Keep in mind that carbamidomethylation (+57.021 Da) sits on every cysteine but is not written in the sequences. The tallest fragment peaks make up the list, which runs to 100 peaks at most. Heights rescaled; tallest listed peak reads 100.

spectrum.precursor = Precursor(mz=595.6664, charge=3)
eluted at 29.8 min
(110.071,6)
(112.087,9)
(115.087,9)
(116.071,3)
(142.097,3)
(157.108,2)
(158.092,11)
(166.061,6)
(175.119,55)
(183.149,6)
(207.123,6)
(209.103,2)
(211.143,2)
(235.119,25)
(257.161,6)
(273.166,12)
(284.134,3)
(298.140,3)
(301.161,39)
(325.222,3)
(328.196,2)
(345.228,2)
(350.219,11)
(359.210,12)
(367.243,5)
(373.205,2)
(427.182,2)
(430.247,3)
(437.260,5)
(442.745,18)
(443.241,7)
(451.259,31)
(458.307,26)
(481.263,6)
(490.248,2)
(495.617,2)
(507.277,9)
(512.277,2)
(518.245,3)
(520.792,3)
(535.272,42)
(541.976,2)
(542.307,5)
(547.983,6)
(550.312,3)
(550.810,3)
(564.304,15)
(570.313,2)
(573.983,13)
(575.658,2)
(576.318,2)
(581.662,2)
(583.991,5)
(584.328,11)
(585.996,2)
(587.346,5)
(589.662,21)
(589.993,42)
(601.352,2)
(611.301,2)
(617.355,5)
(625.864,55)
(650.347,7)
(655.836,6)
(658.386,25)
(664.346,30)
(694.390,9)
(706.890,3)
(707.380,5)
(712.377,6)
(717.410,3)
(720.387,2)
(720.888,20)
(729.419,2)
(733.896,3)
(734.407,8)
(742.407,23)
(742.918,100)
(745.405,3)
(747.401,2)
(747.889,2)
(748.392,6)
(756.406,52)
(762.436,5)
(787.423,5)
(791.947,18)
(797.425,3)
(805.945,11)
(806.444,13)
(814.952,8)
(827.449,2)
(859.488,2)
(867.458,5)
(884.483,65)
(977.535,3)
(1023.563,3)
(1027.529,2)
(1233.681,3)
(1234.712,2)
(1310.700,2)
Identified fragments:
| m/z | ion |
|---|---|
| 175.119 | y1 |
| 345.228 | y3 |
| 458.307 | y4 |
| 587.346 | y5 |
| 658.386 | y6 |
| 787.423 | y7 |
| 884.483 | y8 |
| 442.745 | y8++ |
| 520.792 | y9++ |
| 625.864 | y11++ |
| 694.390 | y12++ |
| 742.918 | y13++ |
| 495.617 | y13+++ |
| 301.161 | b3 |
| 535.272 | b5 |
| 745.405 | b7 |
| 373.205 | b7++ |
| 451.259 | b8++ |
| 564.304 | b10++ |
| 664.346 | b12++ |
| 720.888 | b13++ |
| 756.406 | b14++ |
| 805.945 | b15++ |
| 157.108 | y1-H2O |
| 158.092 | y1-NH3 |
| 257.161 | y2-NH3 |
| 328.196 | y3-NH3 |
| 867.458 | y8-NH3 |
| 1023.563 | y9-NH3 |
| 512.277 | y9-NH3++ |
| 1233.681 | y11-NH3 |
| 617.355 | y11-NH3++ |
| 734.407 | y13-NH3++ |
| 284.134 | b3-NH3 |
| 518.245 | b5-NH3 |
| 655.836 | b12-NH3++ |
| 712.377 | b13-NH3++ |
| 747.401 | b14-H2O++ |
| 747.889 | b14-NH3++ |
| 797.425 | b15-NH3++ |
| 273.166 | a3 |
| 507.277 | a5 |
| 717.410 | a7 |
| 589.662 | parent-H2O+++ |
| 589.993 | parent-NH3+++ |
| 183.149 | internal PL-CO |
| 207.123 | internal PH-CO |
| 211.143 | internal PL |
| 235.119 | internal PH |
| 298.140 | internal PEA |
| 367.243 | internal PLR |
| 427.182 | internal PEAE |
| 601.352 | internal PHPLR |
| 611.301 | internal PEAELA |
| 110.071 | imm(H) |
| 112.087 | imm(R-NH3) |
| 806.444 | b15++ 13C |
Proposed peptide: GSRPHPLRPEAELAVR
Estimated confidence: 99%
Theoretical neutral mass: 1783.9805 Da; Intensity explained: 79%; Cleavages seen: 12 of 15; Protein's organism: Homo sapiens; Neutral mass: 1783.977 Da; Residues the ladder does not order: G1-R3, P6-L7

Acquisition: Sample species: Homo sapiens. The technique used to fragment the peptides was HCD.